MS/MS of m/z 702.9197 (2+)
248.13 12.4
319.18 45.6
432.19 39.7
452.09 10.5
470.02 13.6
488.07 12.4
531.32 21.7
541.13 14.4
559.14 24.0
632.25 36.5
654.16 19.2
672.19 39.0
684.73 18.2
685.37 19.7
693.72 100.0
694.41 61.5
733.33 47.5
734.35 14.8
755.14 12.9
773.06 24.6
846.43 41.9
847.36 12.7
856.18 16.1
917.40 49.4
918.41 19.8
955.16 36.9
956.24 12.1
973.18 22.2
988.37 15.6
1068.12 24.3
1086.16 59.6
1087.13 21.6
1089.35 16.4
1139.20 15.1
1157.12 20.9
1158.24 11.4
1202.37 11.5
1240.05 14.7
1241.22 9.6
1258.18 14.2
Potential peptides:
1) TTLTAAITTVLATK (99%)
Mods: none | Elemental formula: C62H113N15O21 | Calculated mass: 1403.8235 Da | Precursor error: +0.9 ppm | Bond coverage: 11 of 13 | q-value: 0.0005 | Observed mass: 1403.825 Da
Matched peaks:
693.72 p-H2O(2+)
917.40 y9
733.33 y7
319.18 y3
846.43 y8
432.19 y4
672.19 b7
632.25 y6
773.06 b8
559.14 b6
973.18 b10
531.32 y5
918.41 y9 13C
654.16 b7-H2O
1089.35 y11
856.18 b9-H2O
988.37 y10
734.35 y7 13C
541.13 b6-H2O
470.02 b5-H2O
755.14 b8-H2O
847.36 y8 13C
488.07 b5
248.13 y2
1202.37 y12

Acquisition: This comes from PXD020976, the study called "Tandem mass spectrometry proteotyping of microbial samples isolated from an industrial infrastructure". The protease here was trypsin. Data were collected on LTQ Orbitrap. Fragments were measured at unit resolution, so match them within 0.5 m/z.